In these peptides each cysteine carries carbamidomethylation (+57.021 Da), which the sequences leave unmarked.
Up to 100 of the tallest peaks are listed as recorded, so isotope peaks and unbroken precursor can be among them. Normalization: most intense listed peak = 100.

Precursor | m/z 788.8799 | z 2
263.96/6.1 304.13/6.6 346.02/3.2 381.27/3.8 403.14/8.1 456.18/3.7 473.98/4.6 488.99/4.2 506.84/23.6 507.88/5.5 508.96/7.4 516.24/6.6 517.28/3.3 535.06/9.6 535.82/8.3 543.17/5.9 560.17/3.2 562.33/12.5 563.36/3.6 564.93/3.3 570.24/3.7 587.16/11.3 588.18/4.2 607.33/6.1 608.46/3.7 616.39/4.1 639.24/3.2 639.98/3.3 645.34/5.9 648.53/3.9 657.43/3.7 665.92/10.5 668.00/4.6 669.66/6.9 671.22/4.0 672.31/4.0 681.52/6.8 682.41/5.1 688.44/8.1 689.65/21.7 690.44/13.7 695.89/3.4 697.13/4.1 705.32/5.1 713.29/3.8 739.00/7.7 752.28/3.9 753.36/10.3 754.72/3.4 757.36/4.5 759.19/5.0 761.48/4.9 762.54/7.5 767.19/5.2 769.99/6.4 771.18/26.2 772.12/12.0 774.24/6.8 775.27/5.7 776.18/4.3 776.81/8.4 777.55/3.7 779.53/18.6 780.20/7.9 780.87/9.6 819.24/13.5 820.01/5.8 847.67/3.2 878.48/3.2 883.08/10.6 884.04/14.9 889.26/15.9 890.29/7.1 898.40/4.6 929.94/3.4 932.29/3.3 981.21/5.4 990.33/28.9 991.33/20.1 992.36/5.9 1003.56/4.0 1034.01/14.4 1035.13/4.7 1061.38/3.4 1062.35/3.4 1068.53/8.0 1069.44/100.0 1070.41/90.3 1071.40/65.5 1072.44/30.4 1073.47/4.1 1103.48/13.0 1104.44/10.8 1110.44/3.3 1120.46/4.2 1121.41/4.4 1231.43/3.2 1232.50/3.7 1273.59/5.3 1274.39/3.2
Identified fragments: 304.13 = y2 +ER | 403.14 = y3 +V | 516.24 = y4 +L | 645.34 = y5 +E | 774.24 = y6 +E | 889.26 = y7 +D | 990.33 = y8 +T | 1103.48 = y9 +L | 1231.43 = y10 +Q | 665.92 = y11^2 +V | 346.02 = b3 +MDV | 473.98 = b4 +Q | 587.16 = b5 +L | 688.44 = b6 +T | 932.29 = b8 +DE | 1061.38 = b9 +E | 1273.59 = b11 +LV | 757.36 = y6-17 | 456.18 = b4-18 | 570.24 = b5-17 | 671.22 = b6-17 | 779.53 = precursor-18^2 | 588.18 = b5 isotope | 890.29 = y7 isotope | 991.33 = y8 isotope | 1104.44 = y9 isotope | 1274.39 = b11 isotope
Top hit: MDVQLTDEELVER - 90%
Mods: none
Elemental formula: C65H109N17O26S
Mass error: +0.1 ppm
Backbone bonds with an ion: 10 of 12
Residues whose order the peaks leave open: M1-D2, E12-R13

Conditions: Cleavage enzyme: trypsin. For these spectra the fragmentation method was CID. MS2 resolution: low (0.5 m/z tolerance).